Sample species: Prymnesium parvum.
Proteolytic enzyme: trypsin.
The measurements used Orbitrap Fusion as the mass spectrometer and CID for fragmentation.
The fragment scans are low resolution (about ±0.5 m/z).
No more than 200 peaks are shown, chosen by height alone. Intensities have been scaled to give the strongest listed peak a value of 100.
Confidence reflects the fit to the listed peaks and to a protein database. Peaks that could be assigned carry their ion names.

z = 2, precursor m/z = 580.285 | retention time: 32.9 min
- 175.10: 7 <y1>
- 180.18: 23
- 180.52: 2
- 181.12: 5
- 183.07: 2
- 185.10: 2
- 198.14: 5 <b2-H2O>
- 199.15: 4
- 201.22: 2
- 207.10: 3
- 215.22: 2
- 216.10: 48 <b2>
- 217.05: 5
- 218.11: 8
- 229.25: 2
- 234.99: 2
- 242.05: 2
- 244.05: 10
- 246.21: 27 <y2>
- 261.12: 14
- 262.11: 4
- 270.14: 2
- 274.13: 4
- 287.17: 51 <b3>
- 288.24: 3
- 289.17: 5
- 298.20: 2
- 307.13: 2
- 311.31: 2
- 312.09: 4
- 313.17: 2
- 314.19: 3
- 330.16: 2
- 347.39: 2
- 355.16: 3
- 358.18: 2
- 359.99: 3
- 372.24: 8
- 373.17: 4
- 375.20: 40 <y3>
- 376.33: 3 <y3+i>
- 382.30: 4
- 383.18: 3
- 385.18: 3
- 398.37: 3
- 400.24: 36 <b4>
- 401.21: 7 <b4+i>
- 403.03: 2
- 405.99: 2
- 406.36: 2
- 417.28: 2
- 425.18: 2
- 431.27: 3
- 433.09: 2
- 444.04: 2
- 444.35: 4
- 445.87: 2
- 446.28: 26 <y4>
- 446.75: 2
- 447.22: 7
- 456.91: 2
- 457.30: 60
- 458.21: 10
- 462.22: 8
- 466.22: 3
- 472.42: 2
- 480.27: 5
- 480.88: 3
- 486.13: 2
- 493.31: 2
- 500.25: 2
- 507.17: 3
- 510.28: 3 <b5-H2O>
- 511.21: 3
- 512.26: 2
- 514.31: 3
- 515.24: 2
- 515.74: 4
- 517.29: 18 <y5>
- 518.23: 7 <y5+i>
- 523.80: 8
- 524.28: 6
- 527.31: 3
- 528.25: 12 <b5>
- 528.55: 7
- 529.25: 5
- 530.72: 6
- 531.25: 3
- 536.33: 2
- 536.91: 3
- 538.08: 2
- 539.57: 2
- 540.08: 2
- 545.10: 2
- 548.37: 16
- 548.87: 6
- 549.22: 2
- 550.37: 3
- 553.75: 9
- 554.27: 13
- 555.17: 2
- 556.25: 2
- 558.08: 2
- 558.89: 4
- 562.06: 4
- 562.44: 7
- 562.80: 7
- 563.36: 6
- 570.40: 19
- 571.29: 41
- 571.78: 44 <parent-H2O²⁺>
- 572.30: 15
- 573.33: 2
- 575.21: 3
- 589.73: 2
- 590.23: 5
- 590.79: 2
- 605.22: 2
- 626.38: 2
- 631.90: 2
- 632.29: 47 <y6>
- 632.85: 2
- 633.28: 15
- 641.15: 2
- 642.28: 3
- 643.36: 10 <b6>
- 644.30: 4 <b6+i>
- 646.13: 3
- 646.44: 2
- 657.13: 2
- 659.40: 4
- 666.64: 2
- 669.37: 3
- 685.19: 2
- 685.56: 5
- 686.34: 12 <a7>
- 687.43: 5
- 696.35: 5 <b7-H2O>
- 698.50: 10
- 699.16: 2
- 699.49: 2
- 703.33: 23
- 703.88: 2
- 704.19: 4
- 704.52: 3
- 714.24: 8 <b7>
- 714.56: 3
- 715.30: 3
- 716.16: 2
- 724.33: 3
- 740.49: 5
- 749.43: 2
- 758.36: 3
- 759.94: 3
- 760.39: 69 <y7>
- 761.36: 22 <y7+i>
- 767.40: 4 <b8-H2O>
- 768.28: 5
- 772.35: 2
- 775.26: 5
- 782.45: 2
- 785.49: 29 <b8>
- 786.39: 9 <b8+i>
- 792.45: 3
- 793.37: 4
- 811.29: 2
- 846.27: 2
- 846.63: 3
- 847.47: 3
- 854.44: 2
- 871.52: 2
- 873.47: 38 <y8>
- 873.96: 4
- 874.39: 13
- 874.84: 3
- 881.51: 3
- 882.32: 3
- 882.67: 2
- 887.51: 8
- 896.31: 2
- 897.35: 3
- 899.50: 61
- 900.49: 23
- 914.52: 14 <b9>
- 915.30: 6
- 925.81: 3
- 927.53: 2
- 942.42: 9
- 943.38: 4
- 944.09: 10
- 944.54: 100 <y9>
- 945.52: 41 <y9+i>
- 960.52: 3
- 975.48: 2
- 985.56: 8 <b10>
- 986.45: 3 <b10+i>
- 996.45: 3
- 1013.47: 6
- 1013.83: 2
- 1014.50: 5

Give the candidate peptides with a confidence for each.
SQALQDAAEAR
Estimated probability: 0.99
Other candidates: none

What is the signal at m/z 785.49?
m/z 785.49 corresponds to b8, i.e. the first 8 residues (SQALQDAA), charge 1+.

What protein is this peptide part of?
Uncharacterized protein (AB1Y20_007663, A0AB34IW11), residues 416 to 426.